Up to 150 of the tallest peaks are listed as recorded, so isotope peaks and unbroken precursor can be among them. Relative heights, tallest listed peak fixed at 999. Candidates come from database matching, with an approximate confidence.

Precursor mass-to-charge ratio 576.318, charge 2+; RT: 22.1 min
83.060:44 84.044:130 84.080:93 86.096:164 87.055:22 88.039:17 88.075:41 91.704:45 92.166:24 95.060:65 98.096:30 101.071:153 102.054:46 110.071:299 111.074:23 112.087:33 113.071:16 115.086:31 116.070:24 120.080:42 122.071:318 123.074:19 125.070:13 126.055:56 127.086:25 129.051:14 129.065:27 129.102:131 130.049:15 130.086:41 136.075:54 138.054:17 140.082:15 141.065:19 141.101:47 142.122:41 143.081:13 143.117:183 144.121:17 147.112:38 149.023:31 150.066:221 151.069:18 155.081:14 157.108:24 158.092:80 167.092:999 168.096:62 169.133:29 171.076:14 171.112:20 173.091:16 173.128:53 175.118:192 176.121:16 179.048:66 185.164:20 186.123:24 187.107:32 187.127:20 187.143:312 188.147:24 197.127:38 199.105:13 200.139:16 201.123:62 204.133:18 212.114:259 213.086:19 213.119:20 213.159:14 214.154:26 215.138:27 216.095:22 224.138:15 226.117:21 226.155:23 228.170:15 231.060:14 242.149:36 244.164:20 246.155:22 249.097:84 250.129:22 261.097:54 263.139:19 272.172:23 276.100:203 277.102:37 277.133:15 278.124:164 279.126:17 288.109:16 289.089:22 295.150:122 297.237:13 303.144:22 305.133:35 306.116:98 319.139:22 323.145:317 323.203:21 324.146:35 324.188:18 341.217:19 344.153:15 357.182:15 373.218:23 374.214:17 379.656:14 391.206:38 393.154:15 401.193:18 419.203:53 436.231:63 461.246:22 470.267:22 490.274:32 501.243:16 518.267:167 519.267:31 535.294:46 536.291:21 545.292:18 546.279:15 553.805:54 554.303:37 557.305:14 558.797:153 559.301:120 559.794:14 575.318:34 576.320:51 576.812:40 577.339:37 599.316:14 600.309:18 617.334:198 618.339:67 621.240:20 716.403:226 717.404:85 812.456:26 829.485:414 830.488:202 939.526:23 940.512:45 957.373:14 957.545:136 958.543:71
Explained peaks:
y1 175.118
y2 246.155
y3 374.214
y4 461.246
y5 518.267
y6 617.334
y7 716.403
y8 829.485
y9 957.545
b2 323.145
b3 436.231
b4 535.294
y1-H2O 157.108
y1-NH3 158.092
y5-NH3 501.243
y6-NH3 600.309
y8-NH3 812.456
y9-H2O 939.526
y9-NH3 940.512
y9-H2O^2 470.267
b2-H2O 305.133
b2-NH3 306.116
b3-NH3 419.203
a1 167.092
a2 295.150
precursor^2 576.320
int LV-CO 185.164
int LV 213.159
int QL-CO 214.154
int SQ 216.095
int QL 242.149
int QLV 341.217
int GSQA 344.153
imm(Q-NH3) 84.044
imm(L/I) 86.096
imm(Q) 101.071
imm(H) 110.071
imm(R-NH3) 112.087
imm(H) iso1 111.074
a1 iso1 168.096
y1 iso1 176.121
b2 iso1 324.146
y5 iso1 519.267
y6 iso1 618.339
y7 iso1 717.404
y8 iso1 830.488
y9 iso1 958.543
Peptide: [+57.0215]-HQLVVGSQAR
Confidence in the match: moderate
Other possibilities: H[+57.0215]QLVVGSQAR, very weak
The doubt is over which residue is modified.
Precursor neutral mass: 1150.621 Da

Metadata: Digestion: trypsin. Acquired with HCD fragmentation.